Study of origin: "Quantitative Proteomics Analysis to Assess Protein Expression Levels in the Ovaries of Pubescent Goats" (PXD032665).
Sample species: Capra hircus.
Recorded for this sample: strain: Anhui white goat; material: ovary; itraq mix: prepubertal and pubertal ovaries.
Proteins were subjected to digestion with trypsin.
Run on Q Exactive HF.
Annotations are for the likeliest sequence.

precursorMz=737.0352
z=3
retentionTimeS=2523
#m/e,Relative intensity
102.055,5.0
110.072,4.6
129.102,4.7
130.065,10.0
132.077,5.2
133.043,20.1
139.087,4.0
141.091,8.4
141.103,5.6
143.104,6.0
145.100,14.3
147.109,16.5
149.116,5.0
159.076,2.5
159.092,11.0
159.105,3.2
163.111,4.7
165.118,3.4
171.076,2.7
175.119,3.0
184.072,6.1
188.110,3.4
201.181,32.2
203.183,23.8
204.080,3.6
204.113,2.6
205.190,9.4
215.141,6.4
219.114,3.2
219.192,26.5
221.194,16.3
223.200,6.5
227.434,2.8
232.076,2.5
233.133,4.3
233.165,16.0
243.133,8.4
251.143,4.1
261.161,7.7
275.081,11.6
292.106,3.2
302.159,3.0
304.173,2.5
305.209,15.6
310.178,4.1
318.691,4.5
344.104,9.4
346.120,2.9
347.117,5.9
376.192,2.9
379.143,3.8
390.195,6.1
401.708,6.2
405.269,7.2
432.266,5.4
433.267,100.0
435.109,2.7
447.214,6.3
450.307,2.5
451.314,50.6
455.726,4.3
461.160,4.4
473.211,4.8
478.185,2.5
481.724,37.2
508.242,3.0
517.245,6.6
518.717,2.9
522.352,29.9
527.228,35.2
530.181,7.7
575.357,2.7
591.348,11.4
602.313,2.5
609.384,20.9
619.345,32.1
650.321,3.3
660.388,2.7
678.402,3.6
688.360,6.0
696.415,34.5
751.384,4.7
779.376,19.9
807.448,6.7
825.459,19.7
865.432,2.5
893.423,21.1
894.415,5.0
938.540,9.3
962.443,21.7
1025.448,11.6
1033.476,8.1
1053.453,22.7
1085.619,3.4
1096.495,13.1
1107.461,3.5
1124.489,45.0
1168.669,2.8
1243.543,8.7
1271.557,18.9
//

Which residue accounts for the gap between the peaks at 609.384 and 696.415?
The interval measures 87.031 and matches serine (S), residue mass 87.032.

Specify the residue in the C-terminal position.
K, lysine.

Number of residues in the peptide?
Its length is 13 residues.

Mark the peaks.
E immonium 102.055; C(cam) immonium 133.043; SA internal 159.076; W immonium 159.092; C(cam)A-28 internal 204.080; C(cam)A internal 232.076; FL-28 internal 233.165; LE internal 243.133; FL internal 261.161; C(cam)N internal 275.081; intact tag 305.209; WC(cam) internal 347.117; C(cam)AF internal 379.143; a1 405.269; b1 433.267; C(cam)NC(cam) internal 435.109; y1 451.314; WC(cam)N internal 461.160; y2 522.352; a2 591.348; b2-17 602.313; y3 609.384; b2 619.345; y9-17^2 650.321; y4-18 678.402; y4 696.415; a3 751.384; b3 779.376; y5-18 807.448; y5 825.459; b4 893.423; y6 938.540; a5 1025.448; b5 1053.453; y7 1085.619; a6 1096.495; b6-17 1107.461; b6 1124.489; b7 1271.557

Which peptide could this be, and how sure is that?
1. (itraq8)-QWC(cam)NC(cam)AFLESSAK(itraq8)	99%

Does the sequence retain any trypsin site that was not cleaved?
No site was missed.

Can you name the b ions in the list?
b1, b2, b3, b4, b5, b6 and b7.